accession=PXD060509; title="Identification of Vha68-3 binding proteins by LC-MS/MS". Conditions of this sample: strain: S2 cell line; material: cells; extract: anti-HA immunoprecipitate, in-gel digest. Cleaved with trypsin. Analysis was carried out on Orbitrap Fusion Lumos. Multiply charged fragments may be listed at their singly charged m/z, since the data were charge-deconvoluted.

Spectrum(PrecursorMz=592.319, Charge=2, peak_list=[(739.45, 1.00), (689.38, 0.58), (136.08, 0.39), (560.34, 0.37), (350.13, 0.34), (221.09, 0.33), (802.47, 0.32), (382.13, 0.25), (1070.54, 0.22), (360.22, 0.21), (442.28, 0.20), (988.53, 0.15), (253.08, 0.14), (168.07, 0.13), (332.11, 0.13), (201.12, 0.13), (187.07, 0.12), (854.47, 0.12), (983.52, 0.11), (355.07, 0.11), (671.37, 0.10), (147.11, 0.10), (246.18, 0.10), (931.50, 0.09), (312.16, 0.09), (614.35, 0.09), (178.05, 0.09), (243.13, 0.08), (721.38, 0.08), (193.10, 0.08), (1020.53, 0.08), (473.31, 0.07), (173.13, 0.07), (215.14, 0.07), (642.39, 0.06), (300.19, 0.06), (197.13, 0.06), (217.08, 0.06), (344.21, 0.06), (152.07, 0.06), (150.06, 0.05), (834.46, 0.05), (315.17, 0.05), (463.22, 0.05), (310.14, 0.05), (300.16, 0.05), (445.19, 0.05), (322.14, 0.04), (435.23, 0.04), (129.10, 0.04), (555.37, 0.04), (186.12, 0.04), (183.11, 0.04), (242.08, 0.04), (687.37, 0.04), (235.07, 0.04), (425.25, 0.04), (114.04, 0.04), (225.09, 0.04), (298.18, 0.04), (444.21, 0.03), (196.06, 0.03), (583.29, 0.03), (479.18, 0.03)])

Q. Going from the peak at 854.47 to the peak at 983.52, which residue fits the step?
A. Difference 129.05, in line with glutamate (E) (residue mass 129.04).

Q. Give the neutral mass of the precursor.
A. In daltons, 1182.623, from (m/z − 1.00728) × 2.

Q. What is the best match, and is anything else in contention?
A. ISEDPSLPVAR
ID confidence: secure
Competing matches: -

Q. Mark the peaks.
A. [(442.28, "y4"), (555.37, "y5 +L"), (642.39, "y6 +S"), (739.45, "y7 +P"), (854.47, "y8 +D"), (983.52, "y9 +E"), (1070.54, "y10 +S"), (201.12, "b2 +IS"), (445.19, "b4 +ED"), (425.25, "y4-NH3"), (183.11, "b2-H2O"), (312.16, "b3-H2O"), (173.13, "a2"), (298.18, "internal PSL"), (332.11, "internal SED")]

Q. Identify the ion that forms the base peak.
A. m/z 739.45 is assigned as y7, that is, the last 7 residues (PSLPVAR), charge 1+.